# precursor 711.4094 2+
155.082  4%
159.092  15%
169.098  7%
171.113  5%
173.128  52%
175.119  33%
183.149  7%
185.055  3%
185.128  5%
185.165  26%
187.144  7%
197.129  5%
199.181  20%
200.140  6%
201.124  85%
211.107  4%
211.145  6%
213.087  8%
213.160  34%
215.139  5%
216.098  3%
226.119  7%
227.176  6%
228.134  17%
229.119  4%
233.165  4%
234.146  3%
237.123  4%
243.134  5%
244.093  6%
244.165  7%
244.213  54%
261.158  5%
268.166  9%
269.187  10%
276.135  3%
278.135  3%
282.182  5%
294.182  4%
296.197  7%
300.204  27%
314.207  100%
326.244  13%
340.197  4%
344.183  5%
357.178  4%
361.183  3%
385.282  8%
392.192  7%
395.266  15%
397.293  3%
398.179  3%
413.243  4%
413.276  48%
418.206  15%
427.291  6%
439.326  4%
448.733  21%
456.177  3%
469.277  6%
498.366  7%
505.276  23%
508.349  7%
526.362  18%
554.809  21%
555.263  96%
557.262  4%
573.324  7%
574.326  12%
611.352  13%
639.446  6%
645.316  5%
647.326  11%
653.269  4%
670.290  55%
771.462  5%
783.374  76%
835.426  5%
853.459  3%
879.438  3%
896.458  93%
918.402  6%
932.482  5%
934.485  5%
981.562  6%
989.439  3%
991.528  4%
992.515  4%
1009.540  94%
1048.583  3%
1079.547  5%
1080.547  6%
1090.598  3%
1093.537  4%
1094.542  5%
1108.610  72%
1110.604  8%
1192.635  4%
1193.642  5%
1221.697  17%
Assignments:
- 175.119: y1+ +R
- 361.183: y3+ +AD
- 418.206: y4+ +G
- 555.263: y5+ +H
- 670.290: y6+ +D
- 783.374: y7+ +I
- 392.192: y7++
- 896.458: y8+ +L
- 448.733: y8++
- 1009.540: y9+ +L
- 505.276: y9++
- 1108.610: y10+ +V
- 554.809: y10++
- 1221.697: y11+ +I
- 611.352: y11++
- 201.124: b2+ +SL
- 314.207: b3+ +I
- 413.276: b4+ +V
- 526.362: b5+ +L
- 639.446: b6+ +L
- 653.269: y6-NH3+
- 879.438: y8-NH3+
- 991.528: y9-H2O+
- 992.515: y9-NH3+
- 1090.598: y10-H2O+
- 296.197: b3-H2O+
- 395.266: b4-H2O+
- 508.349: b5-H2O+
- 173.128: a2+
- 385.282: a4+
- 498.366: a5+
- 185.165: int. IV-CO
- 199.181: int. LI-CO
- 213.160: int. IV
- 227.176: int. LI
- 229.119: int. ID
- 244.093: int. GAD
- 326.244: int. LIV
- 439.326: int. LIVL
Best hit: SLIVLLIDHGADR
Conf.: 99%
Could also be: none
Modifications: none | Precursor mass error: +0.3 ppm | Share of listed intensity explained: 73% | Cleavages seen: 10 of 12 | Protein: Rap/Ran GTPase activating protein, putative (EHI_151270, C4LSH0) | Residues: 256-268 | Species: Entamoeba histolytica | Order not shown by the fragments: S1-L2, A11-D12

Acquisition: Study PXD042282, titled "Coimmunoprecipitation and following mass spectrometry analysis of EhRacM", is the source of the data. The sample derives from Entamoeba histolytica HM-1:IMSS. Recorded for this sample: strain: HM-1:IMSS; material: trophozoites; genotype: HA-EhRacM overexpression; treatment: DSP crosslinking; medium: BIS medium; extract: anti-HA co-immunoprecipitation eluate. The peptides come from proteins digested with trypsin. Measurements were performed with Orbitrap Fusion Lumos as the instrument.